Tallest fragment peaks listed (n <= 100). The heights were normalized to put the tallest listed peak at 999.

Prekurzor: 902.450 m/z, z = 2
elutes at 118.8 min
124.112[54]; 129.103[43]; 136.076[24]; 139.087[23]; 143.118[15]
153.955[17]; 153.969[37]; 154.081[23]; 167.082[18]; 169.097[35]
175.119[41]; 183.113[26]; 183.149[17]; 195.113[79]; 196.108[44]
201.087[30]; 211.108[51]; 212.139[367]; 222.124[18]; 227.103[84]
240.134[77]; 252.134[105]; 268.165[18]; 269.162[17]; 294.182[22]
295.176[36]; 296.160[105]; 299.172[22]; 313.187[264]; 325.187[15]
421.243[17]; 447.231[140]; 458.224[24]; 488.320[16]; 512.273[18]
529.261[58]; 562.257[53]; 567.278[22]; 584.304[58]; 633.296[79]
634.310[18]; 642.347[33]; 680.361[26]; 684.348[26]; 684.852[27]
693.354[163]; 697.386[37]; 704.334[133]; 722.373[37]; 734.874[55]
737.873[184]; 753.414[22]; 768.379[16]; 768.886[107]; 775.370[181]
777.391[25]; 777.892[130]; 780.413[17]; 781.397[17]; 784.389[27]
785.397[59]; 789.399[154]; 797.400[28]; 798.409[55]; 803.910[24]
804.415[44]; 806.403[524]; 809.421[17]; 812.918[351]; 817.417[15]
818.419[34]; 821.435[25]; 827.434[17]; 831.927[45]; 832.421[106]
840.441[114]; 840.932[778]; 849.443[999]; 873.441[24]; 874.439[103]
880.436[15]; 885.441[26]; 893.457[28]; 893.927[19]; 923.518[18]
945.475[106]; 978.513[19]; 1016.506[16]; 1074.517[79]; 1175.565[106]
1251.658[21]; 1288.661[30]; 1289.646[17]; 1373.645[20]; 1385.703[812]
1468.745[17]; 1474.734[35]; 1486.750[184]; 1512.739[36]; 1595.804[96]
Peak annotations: 175.12 y(1) +R | 447.23 y(4) +SQG | 562.26 y(5) +D | 633.30 y(6) +A | 704.33 y(7) +A | 775.37 y(8) +A | 874.44 y(9) +V | 945.48 y(10) +A | 1074.52 y(11) +E | 1175.57 y(12) +T | 1288.66 y(13) +L | 1385.70 y(14) +P | 693.35 y(14)++ | 1486.75 y(15) +T | 684.35 y(14)-H2O++ | 1468.75 y(15)-H2O | 734.87 y(15)-H2O++ | 313.19 AVAA internal | 512.27 PLTEA internal | 684.85 y(14)-H2O++ iso1
Top candidate: [Acetyl]-M[Oxidation]KTPLTEAVAAADSQGR, 98%
Modified residues: acetylation on the N-terminus and oxidation on M1
Molecular formula: C74H126N22O28S
Calculated mass: 1802.8833 Da
Matched intensity: 30%
Measured neutral mass: 1802.885 Da
Residues whose order the peaks leave open: M1-K2, S14-G16

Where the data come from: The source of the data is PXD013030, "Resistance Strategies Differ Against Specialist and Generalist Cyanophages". Sample conditions: organism: Synechococcus; treatment: cyanophage infection. Protease used: trypsin. Run on Q Exactive, fragmented with HCD.